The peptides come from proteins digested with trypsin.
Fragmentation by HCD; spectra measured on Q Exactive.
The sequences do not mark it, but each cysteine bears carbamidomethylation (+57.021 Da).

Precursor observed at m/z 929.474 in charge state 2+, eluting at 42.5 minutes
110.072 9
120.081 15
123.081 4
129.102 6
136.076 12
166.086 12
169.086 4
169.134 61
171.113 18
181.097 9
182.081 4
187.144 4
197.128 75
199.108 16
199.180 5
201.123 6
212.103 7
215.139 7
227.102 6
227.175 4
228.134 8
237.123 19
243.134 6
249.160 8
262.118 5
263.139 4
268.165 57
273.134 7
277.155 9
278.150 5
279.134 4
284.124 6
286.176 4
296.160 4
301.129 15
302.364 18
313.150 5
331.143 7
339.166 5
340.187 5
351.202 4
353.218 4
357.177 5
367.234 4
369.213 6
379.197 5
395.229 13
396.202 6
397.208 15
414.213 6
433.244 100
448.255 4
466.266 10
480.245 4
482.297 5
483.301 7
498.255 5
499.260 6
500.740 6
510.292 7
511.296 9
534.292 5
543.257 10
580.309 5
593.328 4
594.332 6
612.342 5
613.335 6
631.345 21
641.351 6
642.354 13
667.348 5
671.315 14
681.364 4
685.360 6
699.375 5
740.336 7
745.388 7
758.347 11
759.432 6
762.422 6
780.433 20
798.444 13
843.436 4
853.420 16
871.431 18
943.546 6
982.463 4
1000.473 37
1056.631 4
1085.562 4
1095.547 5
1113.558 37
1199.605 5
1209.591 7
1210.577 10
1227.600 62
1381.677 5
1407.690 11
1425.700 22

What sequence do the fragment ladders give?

Precursor record: m/z 929.474 | charge 2+ | neutral mass 1856.933 Da.

y series from the C-terminal end, starting value H2O + H+ (19.018):
y1 166.086: +147.068 = F
y2 237.123: +71.037 = A
y4 433.244: +196.121 = a gap that could be P + V
y5 534.292: +101.048 = T
y6 631.345: +97.053 = P
y7 745.388: +114.043 = N
From the final y ion to the full peptide (MH+): 1112.55 = residues not identified by this step

Reading from the N-terminal end, the b series starts at a proton (1.007):
b2 301.129: +300.122 = a gap that could be H + Y, or N + W
b3 414.213: +113.084 = L/I
b4 543.257: +129.044 = E
b5 671.315: +128.058 = Q
b6 758.347: +87.032 = S
b7 871.431: +113.084 = L/I
b8 1000.473: +129.042 = E
b9 1113.558: +113.085 = L/I
b10 1227.600: +114.042 = N
b12 1425.700: +198.100 = a gap that could be P + T

Reading, N- to C-terminus: {300.122}LEQSLELNPT{196.121}AF (unresolved stretches are given as masses). Any L could be I.

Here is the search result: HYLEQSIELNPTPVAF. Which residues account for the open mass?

300.122 = HY (calculated 300.122)
196.121 = PV (calculated 196.121)
Calculated mass 1856.931 Da; observed 1856.933 Da.

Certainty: 0.99
Annotation: 110.072: Imm-H, 120.081: Imm-F, 136.076: Imm-Y, 166.086: y1, 169.134: int. PV-CO, 171.113: int. VA, 181.097: int. PT-H2O, 197.128: int. PV, 199.108: int. PT, 201.123: int. SI, 212.103: int. NP, 215.139: int. LE-CO, 228.134: int. LN, 237.123: y2, 243.134: int. LE, 249.160: int. YL-CO, 268.165: int. PVA, 273.134: a2, 277.155: int. YL, 278.150: int. PTP-H2O, 296.160: int. PTP, 301.129: b2, 313.150: int. NPT, 339.166: int. ELN-H2O, 357.177: int. ELN, 369.213: int. TPVA, 395.229: int. PTPV, 396.202: b3-H2O, 414.213: b3, 433.244: y4, 466.266: int. PTPVA, 500.740: b8^2, 534.292: y5, 543.257: b4, 613.335: y6-H2O, 631.345: y6, 671.315: b5, 740.336: b6-H2O, 745.388: y7, 758.347: b6, 843.436: a7, 853.420: b7-H2O, 871.431: b7, 982.463: b8-H2O, 1000.473: b8, 1085.562: a9, 1095.547: b9-H2O, 1113.558: b9, 1199.605: a10, 1209.591: b10-H2O, 1210.577: b10-NH3, 1227.600: b10, 1407.690: b12-H2O, 1425.700: b12